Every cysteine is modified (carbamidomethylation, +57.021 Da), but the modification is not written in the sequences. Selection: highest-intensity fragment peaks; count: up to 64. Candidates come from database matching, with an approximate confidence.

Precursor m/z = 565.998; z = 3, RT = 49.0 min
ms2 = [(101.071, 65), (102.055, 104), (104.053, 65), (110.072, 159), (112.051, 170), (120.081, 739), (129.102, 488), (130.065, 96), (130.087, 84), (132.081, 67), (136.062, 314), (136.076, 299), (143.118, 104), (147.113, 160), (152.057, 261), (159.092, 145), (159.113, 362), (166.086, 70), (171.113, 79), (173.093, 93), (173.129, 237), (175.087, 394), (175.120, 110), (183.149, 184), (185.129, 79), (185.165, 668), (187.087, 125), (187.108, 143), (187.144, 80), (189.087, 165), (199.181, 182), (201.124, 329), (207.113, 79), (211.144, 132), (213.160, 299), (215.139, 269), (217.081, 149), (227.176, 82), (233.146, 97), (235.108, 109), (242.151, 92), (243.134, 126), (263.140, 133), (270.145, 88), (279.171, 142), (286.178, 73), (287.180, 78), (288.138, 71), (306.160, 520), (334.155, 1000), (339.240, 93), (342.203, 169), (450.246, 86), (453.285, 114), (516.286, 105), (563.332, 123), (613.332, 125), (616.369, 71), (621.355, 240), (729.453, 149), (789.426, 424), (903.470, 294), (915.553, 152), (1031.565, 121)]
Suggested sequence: VIELPLKNPEIFQR
Match probability: 99%
PTMs: none
Chemical formula: C79H130N20O21
Calculated monoisotopic mass: 1694.9719 Da
Cleavages seen: 9 of 13
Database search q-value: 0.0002
Taxon: Saccharomyces cerevisiae
Precursor neutral mass: 1694.972 Da
Peptide ends: one end was not made by the enzyme
Labelled peaks: 120.081 immonium F | 185.165 a2 | 789.426 y6 | 213.160 b2 | 903.470 y7 | 621.355 y10^2 | 342.203 b3 | 563.332 y4 | 1031.565 y8 | 453.285 int PLKN | 175.120 y1 | 516.286 y8^2 | 102.055 immonium E | 339.240 int PLK | 450.246 y3 | 101.071 immonium Q

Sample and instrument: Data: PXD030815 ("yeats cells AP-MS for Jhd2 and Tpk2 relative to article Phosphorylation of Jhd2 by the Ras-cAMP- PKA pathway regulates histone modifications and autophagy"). The sample material stems from Saccharomyces cerevisiae. Sample details: material: affinity-purified protein complexes from cell lysate; medium: YPD rich medium; time: grown to OD600 1.0; extract: anti-FLAG or IgG bead affinity purification, on-bead trypsin digest. Enzymatic digestion was performed using trypsin. The instrument was Q Exactive HF, and the fragmentation method was HCD.